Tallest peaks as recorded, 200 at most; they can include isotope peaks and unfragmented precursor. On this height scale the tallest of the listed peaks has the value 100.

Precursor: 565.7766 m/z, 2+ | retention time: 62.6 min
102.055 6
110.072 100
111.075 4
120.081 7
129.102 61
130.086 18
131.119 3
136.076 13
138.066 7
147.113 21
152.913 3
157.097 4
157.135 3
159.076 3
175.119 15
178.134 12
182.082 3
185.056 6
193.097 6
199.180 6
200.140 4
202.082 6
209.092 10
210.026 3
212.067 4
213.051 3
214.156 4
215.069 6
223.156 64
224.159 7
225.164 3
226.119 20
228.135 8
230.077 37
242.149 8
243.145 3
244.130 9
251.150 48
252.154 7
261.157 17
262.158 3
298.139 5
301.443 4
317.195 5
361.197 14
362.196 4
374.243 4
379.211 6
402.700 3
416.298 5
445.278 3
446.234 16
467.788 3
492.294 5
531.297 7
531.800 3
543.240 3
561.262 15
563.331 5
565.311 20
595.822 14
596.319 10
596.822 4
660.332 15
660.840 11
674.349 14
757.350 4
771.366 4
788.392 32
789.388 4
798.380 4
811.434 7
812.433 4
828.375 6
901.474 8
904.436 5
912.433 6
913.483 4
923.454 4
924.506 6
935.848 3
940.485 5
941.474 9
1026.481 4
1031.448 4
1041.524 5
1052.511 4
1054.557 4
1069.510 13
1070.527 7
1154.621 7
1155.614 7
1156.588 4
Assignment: DNINIDEAAR, 99%
Error: +2.0 ppm; Neutral mass: 1129.539 Da; Residues whose order the peaks leave open: D1-N2
Fragment matches: {"175.119": "y1", "317.195": "y3", "446.234": "y4", "561.262": "y5", "674.349": "y6", "788.392": "y7", "901.474": "y8", "230.077": "b2", "771.366": "y7-NH3", "212.067": "b2-H2O", "213.051": "b2-NH3", "202.082": "a2", "102.055": "E immonium", "789.388": "y7 M+1"}

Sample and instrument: Organism(s): Sus scrofa domesticus. Protease for the digest: trypsin. Instrument: Q Exactive HF, HCD.